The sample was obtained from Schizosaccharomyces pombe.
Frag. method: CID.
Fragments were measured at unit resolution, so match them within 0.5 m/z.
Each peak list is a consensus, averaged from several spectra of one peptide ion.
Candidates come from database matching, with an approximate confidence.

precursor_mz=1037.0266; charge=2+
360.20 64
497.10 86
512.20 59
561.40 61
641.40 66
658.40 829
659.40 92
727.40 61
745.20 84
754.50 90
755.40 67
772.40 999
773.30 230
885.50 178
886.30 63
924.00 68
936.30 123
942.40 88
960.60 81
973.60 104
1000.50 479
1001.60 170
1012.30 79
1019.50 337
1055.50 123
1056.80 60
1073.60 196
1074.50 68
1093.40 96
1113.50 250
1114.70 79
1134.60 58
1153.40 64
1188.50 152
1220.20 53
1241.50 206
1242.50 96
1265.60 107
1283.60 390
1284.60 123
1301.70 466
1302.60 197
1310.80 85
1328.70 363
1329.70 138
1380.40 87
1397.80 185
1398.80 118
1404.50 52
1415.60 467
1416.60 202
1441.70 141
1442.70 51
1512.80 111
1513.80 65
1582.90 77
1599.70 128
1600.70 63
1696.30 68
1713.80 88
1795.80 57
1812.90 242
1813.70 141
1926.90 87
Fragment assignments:
360.20 y(3)
658.40 y(6)
772.40 y(7)
885.50 y(8)
1000.50 y(9)
1113.50 y(10)
1241.50 y(11)
1328.70 y(12)
1441.70 y(13)
936.30 y(18)^2
745.20 b(8)
960.60 b(10)
1073.60 b(11)
1188.50 b(12)
1301.70 b(13)
1415.60 b(14)
1713.80 b(17)
1812.90 b(18)
1926.90 b(19)
641.40 y(6)-NH3
754.50 y(7)-H2O
1310.80 y(12)-H2O
727.40 b(8)-H2O
942.40 b(10)-H2O
1055.50 b(11)-H2O
1283.60 b(13)-H2O
1397.80 b(14)-H2O
1795.80 b(18)-NH3
1512.80 y(14) or b(15)
1599.70 b(16) or y(15)
659.40 y(6)+i
773.30 y(7)+i
1001.60 y(9)+i
1074.50 b(11)+i
1114.70 y(10)+i
1242.50 y(11)+i
1302.60 b(13)+i
1329.70 y(12)+i
1398.80 b(14)-H2O+i
1416.60 b(14)+i
1442.70 y(13)+i
Leading candidate: SDSLASALSQLDINPSNVNK
Assignment confidence: firm, 99%
Close rivals: n/a
Elemental formula: C86H145N25O34 | Monoisotopic mass: 2072.0386 Da | Backbone bonds with an ion: 12 of 19 | Protein match: Probable Rho-GTPase-activating protein 9 (rga9, Q9UUJ3) | Species: Schizosaccharomyces pombe | Order not shown by the fragments: S1-D2, S3-A7, P15-N17